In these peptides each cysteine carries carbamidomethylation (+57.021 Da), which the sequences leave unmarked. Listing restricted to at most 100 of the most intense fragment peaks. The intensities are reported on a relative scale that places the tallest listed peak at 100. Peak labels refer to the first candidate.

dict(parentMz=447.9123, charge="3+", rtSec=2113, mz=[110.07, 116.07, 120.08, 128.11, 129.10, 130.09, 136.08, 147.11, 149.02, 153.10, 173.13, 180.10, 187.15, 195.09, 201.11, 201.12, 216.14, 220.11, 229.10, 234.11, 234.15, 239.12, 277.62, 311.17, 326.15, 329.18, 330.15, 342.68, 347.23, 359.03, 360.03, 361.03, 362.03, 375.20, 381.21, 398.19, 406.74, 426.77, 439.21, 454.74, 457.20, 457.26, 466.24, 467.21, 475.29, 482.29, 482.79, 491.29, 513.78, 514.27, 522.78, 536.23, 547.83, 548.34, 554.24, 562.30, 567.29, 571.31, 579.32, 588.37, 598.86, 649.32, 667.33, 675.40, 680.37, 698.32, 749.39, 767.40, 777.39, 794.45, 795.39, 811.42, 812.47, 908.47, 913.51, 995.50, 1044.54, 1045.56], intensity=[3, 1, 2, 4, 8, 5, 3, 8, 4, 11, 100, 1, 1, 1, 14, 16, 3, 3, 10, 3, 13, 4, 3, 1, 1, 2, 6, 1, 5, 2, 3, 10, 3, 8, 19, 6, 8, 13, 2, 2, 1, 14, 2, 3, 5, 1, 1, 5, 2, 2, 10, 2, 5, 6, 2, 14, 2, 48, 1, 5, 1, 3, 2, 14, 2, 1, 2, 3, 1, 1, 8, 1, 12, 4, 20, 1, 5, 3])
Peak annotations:
  110.07 imm H
  129.10 y1-H2O
  130.09 y1-NH3
  147.11 y1
  173.13 a2
  201.11 internal PM-CO
  201.12 b2
  216.14 y2-H2O
  229.10 internal PM
  234.15 y2
  239.12 internal TH
  326.15 internal THS
  329.18 internal SLQ
  330.15 internal PMT
  347.23 y3
  381.21 y10^3+
  406.74 y7^2+
  457.26 y8^2+
  466.24 internal HSLQ
  467.21 internal PMTH
  475.29 y4
  513.78 y9-H2O^2+
  514.27 y9-H2O^2+ isotope
  522.78 y9^2+
  554.24 internal PMTHS
  562.30 y10-H2O^2+
  571.31 y10^2+
  588.37 y5
  649.32 b6-H2O
  667.33 b6
  675.40 y6
  794.45 y7-H2O
  812.47 y7
  913.51 y8
  995.50 b9
Match: SLPMTHSLQLSK [0.99]
Mods: none
Chemical formula: C58H100N16O18S
Theoretical neutral mass: 1340.7122 Da
Error: +2.1 ppm
Protein's organism: Homo sapiens
Residues whose order the peaks leave open: S1-L2

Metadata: Biological source: Homo sapiens. Fragmentation method: HCD.